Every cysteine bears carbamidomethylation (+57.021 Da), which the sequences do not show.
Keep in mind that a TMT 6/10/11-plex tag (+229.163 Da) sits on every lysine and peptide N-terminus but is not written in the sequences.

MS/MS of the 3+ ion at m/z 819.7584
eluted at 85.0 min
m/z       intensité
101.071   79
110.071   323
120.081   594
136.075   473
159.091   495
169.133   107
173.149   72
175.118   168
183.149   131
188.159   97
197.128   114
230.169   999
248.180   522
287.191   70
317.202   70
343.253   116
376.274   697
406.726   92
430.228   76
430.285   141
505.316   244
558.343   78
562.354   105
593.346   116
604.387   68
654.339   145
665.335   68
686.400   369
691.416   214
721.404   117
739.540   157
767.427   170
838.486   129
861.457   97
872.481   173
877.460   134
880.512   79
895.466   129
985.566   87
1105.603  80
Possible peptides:
* SIYQSSPLFGM[Oxidation]YFSVEK, confident
PTMs: oxidation on M11 | Precursor mass error: -6.9 ppm | Matched intensity: 52% | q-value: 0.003 | Source protein: Mitochondrial amidoxime reducing component 2 (Mtarc2, Q922Q1) | Taxon: Mus musculus | Neutral mass: 2456.253 Da | Order not shown by the fragments: P7-L8, F9-Y12
Peak labels: cleaved tag = 230.169, y1 = 376.274, immonium F = 120.081, immonium Y = 136.075, y2 = 505.316, y4 = 691.416, b2 = 430.285, b6-H2O = 877.460, b6 = 895.466, y5 = 838.486, b4 = 721.404, b3 = 593.346, b8 = 1105.603, immonium Q = 101.071, b1 = 317.202, y3 = 604.387

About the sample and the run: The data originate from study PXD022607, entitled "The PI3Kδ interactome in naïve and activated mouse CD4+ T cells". The sample was prepared from Mus musculus. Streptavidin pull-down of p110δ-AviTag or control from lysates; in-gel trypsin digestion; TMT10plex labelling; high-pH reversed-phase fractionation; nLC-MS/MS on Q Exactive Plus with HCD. Sample conditions: material: CD4+ T cell blasts; extract: streptavidin affinity purification; mixed: p110δ-AviTag vs control pull-down, unstimulated vs TCR-stimulated. Digested with trypsin. Instrument: Q Exactive Plus; fragmentation: HCD.